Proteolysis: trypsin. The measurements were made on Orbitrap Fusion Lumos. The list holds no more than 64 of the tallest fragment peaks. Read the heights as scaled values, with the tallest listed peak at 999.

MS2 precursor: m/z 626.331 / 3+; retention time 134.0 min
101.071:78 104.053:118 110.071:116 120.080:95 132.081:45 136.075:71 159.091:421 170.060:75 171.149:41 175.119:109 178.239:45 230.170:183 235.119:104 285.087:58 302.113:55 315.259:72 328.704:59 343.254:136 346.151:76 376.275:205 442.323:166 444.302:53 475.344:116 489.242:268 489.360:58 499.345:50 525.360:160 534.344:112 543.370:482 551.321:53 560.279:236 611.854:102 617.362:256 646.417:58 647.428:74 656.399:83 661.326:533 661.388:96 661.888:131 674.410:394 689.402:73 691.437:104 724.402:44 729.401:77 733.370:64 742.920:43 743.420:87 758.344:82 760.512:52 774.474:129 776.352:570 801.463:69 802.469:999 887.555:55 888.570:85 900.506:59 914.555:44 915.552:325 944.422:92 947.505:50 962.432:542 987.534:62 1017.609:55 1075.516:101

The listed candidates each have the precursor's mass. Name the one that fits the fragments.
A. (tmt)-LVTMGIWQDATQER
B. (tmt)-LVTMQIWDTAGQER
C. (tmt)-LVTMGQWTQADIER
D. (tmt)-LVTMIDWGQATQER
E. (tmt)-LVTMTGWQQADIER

Candidate B. Looking at matched b and y ions, we get 5 for A, 13 for B, 5 for C, 5 for D and 5 for E.

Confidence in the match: very high, 99%
Identified fragments: 802.469 (b5), 776.352 (y7), 962.432 (y8), 661.326 (y6), 543.370 (b3), 159.091 (immonium W), 674.410 (b4), 915.552 (b6), 489.242 (y4), 560.279 (y5), 230.170 (intact tag), 442.323 (b2), 525.360 (b3-H2O), 343.254 (b1), 774.474 (a5), 104.053 (immonium M), 175.119 (y1), 1075.516 (y9), 944.422 (y8-H2O), 656.399 (b4-H2O), 758.344 (y7-H2O), 101.071 (immonium Q), 315.259 (a1), 646.417 (a4), 302.113 (int. WD), 887.555 (a6)